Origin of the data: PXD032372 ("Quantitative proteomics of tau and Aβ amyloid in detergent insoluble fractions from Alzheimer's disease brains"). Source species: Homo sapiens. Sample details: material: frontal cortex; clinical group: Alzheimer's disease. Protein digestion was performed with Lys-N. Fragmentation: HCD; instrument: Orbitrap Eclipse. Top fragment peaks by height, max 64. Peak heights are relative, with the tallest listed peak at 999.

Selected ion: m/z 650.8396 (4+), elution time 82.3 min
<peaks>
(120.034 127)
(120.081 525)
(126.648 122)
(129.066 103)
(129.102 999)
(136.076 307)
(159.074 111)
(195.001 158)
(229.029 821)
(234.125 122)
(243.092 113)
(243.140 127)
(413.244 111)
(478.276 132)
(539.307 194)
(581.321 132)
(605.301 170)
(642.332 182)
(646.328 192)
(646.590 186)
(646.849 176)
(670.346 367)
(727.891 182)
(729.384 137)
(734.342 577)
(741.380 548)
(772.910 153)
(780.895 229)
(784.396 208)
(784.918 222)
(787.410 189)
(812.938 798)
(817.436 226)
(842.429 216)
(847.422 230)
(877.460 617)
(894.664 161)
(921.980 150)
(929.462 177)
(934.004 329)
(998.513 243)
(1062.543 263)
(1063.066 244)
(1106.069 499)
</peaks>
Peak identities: 539.307 [y4], 670.346 [y5 +M], 741.380 [y6 +A], 842.429 [y7 +T], 929.462 [y8 +S], 727.891 [y13++], 812.938 [y15++ +GL], 877.460 [y16++ +E], 934.004 [y17++ +L], 998.513 [y18++ +E], 1062.543 [y20++ +GA], 1106.069 [y21++ +S], 605.301 [b6], 734.342 [b7 +E], 847.422 [b8 +L], 921.980 [b18-NH3++], 646.328 [precursor-H2O++++], 646.590 [precursor-NH3++++], 129.066 [internal GA], 120.081 [imm. F]
ID: KNFSGAELEGLVRAAQSTAMNRHI - high, 99%
Elemental formula: C110H182N36O35S
Calculated monoisotopic mass: 2599.3289 Da
Protein match: Vesicle-fusing ATPase (NSF, P46459)
Measured neutral mass: 2599.329 Da
Order not fixed by the main ion series: K1-F3, G5-A6, G10-L11, V12-Q16, N21-I24